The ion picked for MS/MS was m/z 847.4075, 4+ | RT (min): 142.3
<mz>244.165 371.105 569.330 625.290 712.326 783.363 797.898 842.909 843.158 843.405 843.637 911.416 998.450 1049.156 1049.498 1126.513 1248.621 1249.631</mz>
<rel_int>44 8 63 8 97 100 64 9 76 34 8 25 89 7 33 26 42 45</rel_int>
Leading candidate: QLDQSNERFDVGLSDKTDVLQSQASYDTAR
Match confidence: about even
Peak assignments:
y5: 625.290
y6: 712.326
y7: 783.363
parent-H2O++++: 842.909
parent-NH3++++: 843.158
parent-NH3++++ isotope: 843.405
y8: 911.416
y9: 998.450
y28+++: 1049.156
y10: 1126.513

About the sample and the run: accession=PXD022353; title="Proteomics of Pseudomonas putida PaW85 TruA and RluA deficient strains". Sample origin: Pseudomonas putida KT2440. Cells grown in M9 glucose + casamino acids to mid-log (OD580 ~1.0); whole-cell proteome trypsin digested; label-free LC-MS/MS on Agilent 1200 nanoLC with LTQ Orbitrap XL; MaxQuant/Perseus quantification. Sample conditions: strain: PaW85 (KT2440 isogenic); material: whole cells; genotype: rluA deletion; medium: M9 glucose + casamino acids; time: mid-log phase. Digestion enzyme: trypsin. MS instrument: LTQ Orbitrap XL.